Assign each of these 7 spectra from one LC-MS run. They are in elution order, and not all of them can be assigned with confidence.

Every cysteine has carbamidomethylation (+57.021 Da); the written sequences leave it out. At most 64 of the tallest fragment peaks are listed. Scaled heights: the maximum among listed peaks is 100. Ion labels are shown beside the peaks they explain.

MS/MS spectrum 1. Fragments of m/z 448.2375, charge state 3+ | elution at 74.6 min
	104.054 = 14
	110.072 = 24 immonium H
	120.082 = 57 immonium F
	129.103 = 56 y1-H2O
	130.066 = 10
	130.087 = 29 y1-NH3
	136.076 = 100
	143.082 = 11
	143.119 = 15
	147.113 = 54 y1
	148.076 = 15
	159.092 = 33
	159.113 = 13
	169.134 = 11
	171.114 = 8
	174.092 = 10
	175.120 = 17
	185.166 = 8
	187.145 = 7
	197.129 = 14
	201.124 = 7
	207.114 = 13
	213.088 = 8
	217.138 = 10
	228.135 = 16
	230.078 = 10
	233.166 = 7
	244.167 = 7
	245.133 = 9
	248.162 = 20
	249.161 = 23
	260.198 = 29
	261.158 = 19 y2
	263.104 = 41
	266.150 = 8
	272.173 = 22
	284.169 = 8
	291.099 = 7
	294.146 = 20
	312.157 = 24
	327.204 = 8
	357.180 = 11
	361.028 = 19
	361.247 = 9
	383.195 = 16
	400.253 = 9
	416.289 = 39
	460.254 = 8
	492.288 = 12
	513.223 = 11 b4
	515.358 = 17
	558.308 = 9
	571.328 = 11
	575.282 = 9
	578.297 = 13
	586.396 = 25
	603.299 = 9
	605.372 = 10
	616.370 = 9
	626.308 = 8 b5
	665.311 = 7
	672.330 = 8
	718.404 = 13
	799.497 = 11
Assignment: NFHNLLNDINK picked at isotope +1 (0.90)
Formula: C59H92N18O18
Monoisotopic mass: 1340.6837 Da
Protein match: Endoplasmic reticulum protein ERp29, C-terminal domain family protein (FOB64_000647, A0A8H6F7A0)
Observed mass: 1341.691 Da (M+1 peak)

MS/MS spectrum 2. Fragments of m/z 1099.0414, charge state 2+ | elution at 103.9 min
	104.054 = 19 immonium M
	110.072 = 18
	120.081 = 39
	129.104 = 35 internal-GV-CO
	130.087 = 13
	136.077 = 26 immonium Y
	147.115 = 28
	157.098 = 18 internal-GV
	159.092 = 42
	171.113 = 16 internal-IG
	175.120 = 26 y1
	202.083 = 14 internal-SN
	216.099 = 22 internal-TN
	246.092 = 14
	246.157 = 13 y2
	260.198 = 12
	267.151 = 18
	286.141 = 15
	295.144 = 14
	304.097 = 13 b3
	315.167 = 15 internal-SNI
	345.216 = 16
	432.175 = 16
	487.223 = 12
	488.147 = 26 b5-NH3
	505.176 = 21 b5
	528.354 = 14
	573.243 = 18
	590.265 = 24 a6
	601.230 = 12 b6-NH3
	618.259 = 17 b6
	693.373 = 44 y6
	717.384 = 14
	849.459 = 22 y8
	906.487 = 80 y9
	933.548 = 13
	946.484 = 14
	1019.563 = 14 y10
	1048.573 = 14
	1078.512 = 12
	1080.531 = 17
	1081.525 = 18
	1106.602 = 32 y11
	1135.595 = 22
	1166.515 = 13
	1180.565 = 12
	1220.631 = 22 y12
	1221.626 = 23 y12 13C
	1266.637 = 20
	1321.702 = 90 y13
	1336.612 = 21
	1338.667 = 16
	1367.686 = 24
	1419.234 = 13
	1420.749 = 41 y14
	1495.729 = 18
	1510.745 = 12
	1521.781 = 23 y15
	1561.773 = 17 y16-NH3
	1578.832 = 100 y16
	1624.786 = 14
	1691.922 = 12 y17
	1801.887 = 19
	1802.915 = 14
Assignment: MGDSNIGTVTNSIGGVGYNIAR picked at isotope +1 (0.99)
Formula: C91H150N28O33S
Monoisotopic mass: 2195.0641 Da
Protein match: Uncharacterized protein (CAALFM_C307920WA, A0A1D8PKZ6)
Observed mass: 2196.068 Da (M+1 peak)

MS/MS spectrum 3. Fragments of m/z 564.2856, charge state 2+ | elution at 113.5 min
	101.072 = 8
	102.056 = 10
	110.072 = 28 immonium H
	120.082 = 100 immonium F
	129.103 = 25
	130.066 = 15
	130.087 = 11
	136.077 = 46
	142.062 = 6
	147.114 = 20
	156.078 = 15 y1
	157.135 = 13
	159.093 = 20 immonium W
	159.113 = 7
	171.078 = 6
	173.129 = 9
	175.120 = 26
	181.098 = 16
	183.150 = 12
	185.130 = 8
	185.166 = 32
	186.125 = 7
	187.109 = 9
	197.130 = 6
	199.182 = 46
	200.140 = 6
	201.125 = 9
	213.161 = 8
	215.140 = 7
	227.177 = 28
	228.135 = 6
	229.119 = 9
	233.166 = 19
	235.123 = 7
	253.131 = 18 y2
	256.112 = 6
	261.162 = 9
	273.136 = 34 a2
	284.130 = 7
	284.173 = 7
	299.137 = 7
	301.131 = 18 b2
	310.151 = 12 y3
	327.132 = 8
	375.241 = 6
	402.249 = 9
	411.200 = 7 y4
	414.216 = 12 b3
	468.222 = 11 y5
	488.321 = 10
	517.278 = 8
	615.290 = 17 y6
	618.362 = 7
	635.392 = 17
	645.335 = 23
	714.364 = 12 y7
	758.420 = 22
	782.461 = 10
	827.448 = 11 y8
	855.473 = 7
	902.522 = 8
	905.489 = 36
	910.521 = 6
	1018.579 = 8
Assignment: NWLVFGTGPH (0.99)
Formula: C54H74N14O13
Monoisotopic mass: 1126.5560 Da
Protein match: C-22 sterol desaturase ERG5 (ERG5, G1UB11)
Observed mass: 1126.557 Da
Cleavage: one end was not made by the enzyme

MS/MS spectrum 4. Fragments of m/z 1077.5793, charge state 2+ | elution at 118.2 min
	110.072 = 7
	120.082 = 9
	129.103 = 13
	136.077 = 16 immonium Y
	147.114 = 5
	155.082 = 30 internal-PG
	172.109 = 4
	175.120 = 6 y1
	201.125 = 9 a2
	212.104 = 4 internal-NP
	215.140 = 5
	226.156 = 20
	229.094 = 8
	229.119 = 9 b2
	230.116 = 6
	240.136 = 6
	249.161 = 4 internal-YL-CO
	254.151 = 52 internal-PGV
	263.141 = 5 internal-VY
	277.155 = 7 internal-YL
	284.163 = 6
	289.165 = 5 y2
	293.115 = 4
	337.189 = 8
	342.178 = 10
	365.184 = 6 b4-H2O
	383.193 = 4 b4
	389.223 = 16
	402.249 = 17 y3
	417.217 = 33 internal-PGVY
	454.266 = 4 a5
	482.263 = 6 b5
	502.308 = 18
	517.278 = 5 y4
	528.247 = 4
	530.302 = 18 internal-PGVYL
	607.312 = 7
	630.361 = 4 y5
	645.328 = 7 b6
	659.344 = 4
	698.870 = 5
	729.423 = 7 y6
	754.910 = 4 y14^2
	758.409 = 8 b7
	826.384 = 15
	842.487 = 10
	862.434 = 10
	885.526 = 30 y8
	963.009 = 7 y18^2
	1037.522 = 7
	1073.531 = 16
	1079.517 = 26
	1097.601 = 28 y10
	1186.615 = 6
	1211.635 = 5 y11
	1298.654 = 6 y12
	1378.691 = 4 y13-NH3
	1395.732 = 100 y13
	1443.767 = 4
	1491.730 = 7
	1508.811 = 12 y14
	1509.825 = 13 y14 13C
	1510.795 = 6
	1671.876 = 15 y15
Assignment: VEPGVYLPSNPDGVVIDINR picked at isotope +1 (0.90)
Formula: C96H153N25O31
Monoisotopic mass: 2152.1164 Da
Protein match: 1-phosphatidylinositol 4-kinase (STT4, A0A1D8PTE0)
Observed mass: 2153.144 Da (M+1 peak)

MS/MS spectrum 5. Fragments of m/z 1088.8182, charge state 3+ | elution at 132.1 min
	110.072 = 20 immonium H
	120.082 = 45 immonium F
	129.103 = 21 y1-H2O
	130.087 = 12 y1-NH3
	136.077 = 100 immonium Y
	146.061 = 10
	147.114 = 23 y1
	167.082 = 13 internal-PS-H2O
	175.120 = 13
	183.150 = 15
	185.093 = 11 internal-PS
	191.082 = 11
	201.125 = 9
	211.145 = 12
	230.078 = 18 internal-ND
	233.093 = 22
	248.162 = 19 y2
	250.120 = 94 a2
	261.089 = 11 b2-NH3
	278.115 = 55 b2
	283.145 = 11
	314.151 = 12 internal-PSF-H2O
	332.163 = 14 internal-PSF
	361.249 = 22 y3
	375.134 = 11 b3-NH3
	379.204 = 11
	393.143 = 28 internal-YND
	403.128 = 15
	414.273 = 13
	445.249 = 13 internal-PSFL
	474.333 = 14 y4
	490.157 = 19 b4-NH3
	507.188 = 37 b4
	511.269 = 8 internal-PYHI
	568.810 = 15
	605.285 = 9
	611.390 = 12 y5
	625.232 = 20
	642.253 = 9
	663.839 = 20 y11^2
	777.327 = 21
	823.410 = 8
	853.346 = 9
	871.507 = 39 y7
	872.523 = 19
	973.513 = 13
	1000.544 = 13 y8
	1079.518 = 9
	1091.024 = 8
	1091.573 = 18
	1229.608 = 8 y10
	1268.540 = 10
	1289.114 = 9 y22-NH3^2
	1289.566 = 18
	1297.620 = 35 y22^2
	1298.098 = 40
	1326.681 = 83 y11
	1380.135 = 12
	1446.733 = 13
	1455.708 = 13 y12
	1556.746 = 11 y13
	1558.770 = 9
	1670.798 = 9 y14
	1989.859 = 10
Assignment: NYNDYPSFLCGDFNTEPNDEPYHILTK picked at isotope +1 (0.80); else NYNDYPSFLCGDFN[+0.9840]TEPNDEPYHILTK (0.20)
Deamidation and a 13C precursor both add about 1 Da.
Protein match: Endonuclease/exonuclease/phosphatase domain-containing protein (CAALFM_C404140WA, A0A1D8PM02)
Observed mass: 3263.433 Da (M+1 peak)

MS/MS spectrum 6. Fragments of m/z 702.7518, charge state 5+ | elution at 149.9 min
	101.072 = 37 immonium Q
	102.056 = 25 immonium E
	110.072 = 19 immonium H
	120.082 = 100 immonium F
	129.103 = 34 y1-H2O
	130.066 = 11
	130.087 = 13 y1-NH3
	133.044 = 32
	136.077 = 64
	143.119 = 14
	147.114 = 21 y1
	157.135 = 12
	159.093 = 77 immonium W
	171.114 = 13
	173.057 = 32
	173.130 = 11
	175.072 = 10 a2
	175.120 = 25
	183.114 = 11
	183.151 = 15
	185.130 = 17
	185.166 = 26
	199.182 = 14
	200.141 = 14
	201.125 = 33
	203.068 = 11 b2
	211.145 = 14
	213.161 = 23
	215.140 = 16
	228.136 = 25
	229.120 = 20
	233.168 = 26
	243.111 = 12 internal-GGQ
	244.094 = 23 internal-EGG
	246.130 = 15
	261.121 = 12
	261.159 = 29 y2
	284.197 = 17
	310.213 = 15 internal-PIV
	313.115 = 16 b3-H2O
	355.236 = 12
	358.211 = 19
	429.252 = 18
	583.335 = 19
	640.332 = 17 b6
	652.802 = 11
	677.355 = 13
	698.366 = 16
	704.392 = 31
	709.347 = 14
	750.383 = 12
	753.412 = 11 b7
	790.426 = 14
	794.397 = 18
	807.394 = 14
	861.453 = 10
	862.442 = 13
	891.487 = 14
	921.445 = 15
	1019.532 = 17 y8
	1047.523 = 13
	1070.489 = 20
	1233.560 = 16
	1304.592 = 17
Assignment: SDQPIVLVEGGQSTSSEAFQEWIEELHHLNK picked at isotope +2 (0.55)
Observed mass: 3508.723 Da (M+2 peak)

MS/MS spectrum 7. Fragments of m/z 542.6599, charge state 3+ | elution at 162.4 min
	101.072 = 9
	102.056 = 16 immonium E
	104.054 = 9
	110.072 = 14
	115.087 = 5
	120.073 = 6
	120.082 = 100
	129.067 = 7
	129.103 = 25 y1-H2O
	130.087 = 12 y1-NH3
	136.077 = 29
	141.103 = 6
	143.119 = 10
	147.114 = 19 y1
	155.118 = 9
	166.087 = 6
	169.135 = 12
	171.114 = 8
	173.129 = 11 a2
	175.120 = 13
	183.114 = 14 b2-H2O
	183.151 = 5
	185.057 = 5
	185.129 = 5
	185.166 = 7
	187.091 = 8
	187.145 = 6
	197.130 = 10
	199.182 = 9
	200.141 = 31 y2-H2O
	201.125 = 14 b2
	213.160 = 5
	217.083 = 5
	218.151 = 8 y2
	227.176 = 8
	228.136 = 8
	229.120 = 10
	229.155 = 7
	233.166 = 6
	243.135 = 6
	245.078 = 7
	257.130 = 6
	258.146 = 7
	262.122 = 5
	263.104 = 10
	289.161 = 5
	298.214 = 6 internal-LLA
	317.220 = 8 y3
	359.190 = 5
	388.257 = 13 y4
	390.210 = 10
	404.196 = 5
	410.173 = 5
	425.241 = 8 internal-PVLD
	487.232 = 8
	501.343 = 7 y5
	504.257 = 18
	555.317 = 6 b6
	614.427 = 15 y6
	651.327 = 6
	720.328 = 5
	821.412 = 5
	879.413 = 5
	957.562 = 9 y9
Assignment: LSASPVLDEVLLAVAK picked at isotope +1 (0.99)
Formula: C74H129N17O23
Monoisotopic mass: 1623.9447 Da
Protein match: Zinc metalloprotease (VPS70, A0A1D8PQI1)
Observed mass: 1624.958 Da (M+1 peak)

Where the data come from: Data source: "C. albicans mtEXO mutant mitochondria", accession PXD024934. The sample was sourced from Candida albicans. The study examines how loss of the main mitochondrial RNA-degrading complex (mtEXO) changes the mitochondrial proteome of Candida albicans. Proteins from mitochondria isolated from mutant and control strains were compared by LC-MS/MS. Recorded for this sample: material: isolated mitochondria; extract: FASP trypsin digest. Protease: trypsin. Acquisition details: instrument LTQ Orbitrap Elite, fragmentation HCD.